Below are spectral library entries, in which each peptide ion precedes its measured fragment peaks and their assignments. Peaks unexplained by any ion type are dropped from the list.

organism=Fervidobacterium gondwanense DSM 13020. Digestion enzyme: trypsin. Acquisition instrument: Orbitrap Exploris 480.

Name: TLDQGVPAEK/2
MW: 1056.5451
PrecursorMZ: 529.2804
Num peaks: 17
129.102 66 y1-H2O
147.113 58 y1
169.098 35 int PA
187.144 999 a2
215.139 138 b2
244.092 41 int DQ
276.155 44 y2
298.140 130 int PAE
301.115 95 int DQG
330.169 36 b3
347.193 57 y3
422.214 30 y8++
426.235 36 y4-H2O
444.245 624 y4
600.336 140 y6
711.364 102 b7
843.419 229 y8
Certainty: secure, 99%

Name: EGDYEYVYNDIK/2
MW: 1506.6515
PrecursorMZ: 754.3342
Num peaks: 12
136.076 999 imm Y
147.113 184 y1
302.099 242 b3
393.142 133 int YND
447.150 113 b4-H2O
489.267 147 y4
576.188 166 b5-H2O
652.328 310 y5
751.396 226 y6
914.460 346 y7
1025.487 137 y8-H2O
1043.502 137 y8
Certainty: secure, 99%

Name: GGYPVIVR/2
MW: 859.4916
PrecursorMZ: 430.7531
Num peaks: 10
136.076 999 imm Y
175.119 75 y1
274.185 33 y2
278.112 32 b3
292.200 313 y5++
310.212 36 int PVI
387.272 186 y3
486.340 161 y4
566.363 27 y5-NH3
583.392 612 y5
Certainty: secure, 99%